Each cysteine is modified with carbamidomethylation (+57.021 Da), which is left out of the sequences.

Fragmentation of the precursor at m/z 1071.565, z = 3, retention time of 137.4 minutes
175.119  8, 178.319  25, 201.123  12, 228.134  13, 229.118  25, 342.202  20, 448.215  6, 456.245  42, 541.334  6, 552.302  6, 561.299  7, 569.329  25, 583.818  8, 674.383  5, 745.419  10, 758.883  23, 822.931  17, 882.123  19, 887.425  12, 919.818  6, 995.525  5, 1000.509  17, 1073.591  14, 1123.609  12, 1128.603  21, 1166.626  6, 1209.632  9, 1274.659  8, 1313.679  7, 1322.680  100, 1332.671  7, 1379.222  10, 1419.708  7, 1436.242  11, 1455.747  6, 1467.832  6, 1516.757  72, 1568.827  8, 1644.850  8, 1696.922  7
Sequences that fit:
  DLLNLPEGDKGFGVIKPSGSDQTVALLTGDR (confidence 0.95)
PTMs: none
Calculated mass: 3211.6725 Da
Explained intensity: 80%
Bonds covered: 17 of 30
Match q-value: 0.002
Peak annotations:
m/z 175.119: y1
m/z 201.123: a2
m/z 228.134: internal LN
m/z 229.118: b2
m/z 342.202: b3
m/z 448.215: y4
m/z 456.245: b4
m/z 541.334: a5
m/z 552.302: b5-NH3
m/z 561.299: y5
m/z 569.329: b5
m/z 674.383: y6
m/z 745.419: y7
m/z 758.883: y15²⁺
m/z 822.931: y16²⁺
m/z 995.525: y29³⁺
m/z 1073.591: y10
m/z 1123.609: y22²⁺
m/z 1209.632: y24²⁺
m/z 1313.679: y26-H2O²⁺
m/z 1322.680: y26²⁺
m/z 1332.671: y13
m/z 1379.222: y27²⁺
m/z 1419.708: y14
m/z 1436.242: y28²⁺
m/z 1455.747: b14
m/z 1516.757: y15
m/z 1568.827: b15
m/z 1644.850: y16
m/z 1696.922: b16

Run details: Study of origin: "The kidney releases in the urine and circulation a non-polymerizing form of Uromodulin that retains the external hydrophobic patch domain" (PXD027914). Recorded for this sample: organism: Homo sapiens; method: Orbitrap Fusion Lumos, trypsin digest, EThcD. For digestion, trypsin was used. Method used for fragmentation: HCD.